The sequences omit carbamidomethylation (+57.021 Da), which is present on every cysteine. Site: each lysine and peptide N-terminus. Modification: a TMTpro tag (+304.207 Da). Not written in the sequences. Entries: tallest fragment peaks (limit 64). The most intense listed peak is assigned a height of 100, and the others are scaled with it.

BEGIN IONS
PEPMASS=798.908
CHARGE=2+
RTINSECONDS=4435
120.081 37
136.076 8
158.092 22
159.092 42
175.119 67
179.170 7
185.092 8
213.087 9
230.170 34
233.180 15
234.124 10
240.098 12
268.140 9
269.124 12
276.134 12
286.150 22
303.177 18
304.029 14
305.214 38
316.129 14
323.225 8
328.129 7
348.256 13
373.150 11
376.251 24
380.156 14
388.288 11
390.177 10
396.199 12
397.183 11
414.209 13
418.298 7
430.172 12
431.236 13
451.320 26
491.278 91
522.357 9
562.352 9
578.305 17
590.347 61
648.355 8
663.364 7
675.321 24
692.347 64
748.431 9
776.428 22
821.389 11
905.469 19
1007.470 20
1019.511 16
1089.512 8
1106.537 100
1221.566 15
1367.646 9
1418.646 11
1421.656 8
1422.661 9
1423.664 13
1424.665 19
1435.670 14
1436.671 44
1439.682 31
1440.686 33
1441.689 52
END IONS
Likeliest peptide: ADVWENFQQR, 0.99
PTMs: only the fixed ones
Formula: C65[13C]7H106N18[15N]2O21
Share of listed intensity explained: 62%
Cleavages seen: 9 of 9
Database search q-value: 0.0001
Protein: Long-chain fatty acid transport protein 5 (Slc27a5, Q9ES38)
Position in protein: 413-422
Stretches of unproven order: none
Fragment assignments: imm F = 120.081; y1-17 = 158.092; imm W = 159.092; y1 = 175.119; int(FQ) = 276.134; y2-17 = 286.150; y2 = 303.177; cleaved tag = 305.214; int(WE) = 316.129; a1 = 348.256; b1 = 376.251; int(NFQ) = 390.177; y3-17 = 414.209; int(WEN) = 430.172; y3 = 431.236; b2 = 491.278; a3 = 562.352; y4 = 578.305; b3 = 590.347; y5-17 = 675.321; y5 = 692.347; a4 = 748.431; b4 = 776.428; y6 = 821.389; b5 = 905.469; y7 = 1007.470; b6 = 1019.511; y8-17 = 1089.512; y8 = 1106.537; y9 = 1221.566

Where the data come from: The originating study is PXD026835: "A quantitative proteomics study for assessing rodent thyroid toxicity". The sample was sourced from Rattus norvegicus. Conditions of this sample: strain: Wistar (RjHan:WI), male; material: liver; fraction: 2. The peptides result from digestion with trypsin. Run on Q Exactive HF, fragmented with HCD.